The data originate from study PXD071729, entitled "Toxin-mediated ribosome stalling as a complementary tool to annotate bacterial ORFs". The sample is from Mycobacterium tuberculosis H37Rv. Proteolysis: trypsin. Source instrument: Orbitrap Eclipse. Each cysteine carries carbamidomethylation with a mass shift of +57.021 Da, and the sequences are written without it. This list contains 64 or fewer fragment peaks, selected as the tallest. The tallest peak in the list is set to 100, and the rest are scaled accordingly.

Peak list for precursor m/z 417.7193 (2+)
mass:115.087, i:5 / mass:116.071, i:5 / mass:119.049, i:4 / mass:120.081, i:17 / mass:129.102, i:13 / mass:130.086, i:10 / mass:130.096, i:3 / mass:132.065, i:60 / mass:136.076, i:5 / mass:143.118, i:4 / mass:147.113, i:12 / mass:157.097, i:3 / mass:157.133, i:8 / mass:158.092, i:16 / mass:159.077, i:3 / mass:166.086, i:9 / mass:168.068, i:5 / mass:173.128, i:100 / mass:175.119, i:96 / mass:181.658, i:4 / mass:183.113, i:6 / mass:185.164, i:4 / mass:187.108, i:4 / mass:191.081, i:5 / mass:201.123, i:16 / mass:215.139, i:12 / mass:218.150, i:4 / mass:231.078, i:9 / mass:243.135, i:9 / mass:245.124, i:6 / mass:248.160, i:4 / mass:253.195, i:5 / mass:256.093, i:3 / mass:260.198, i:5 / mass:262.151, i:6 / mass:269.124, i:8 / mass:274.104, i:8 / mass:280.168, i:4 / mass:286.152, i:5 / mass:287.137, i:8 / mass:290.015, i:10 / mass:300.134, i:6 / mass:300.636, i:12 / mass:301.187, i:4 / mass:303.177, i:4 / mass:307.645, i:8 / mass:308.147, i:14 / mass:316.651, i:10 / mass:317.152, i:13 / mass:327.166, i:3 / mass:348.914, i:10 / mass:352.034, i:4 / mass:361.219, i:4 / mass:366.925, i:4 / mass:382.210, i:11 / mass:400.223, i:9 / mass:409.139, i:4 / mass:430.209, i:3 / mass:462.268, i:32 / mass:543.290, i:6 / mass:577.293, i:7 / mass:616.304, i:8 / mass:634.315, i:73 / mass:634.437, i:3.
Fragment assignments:
175.119 y1 +R
262.151 y2 +S
361.219 y3 +V
462.268 y4 +T
577.293 y5 +D
634.315 y6 +G
201.123 b2 +SL
158.092 y1-17
245.124 y2-17
616.304 y6-18
183.113 b2-18
173.128 a2
187.108 VS internal
256.093 GDT-18 internal
274.104 GDT internal
Proposed peptides:
1) SLGDTVSR [99%]
Molecular formula: C33H59N11O14 | Theoretical neutral mass: 833.4243 Da | Precursor mass error: -0.3 ppm | Matched intensity: 50% | Bond coverage: 6 of 7 | Precursor neutral mass: 833.424 Da | Residues whose order the peaks leave open: S1-L2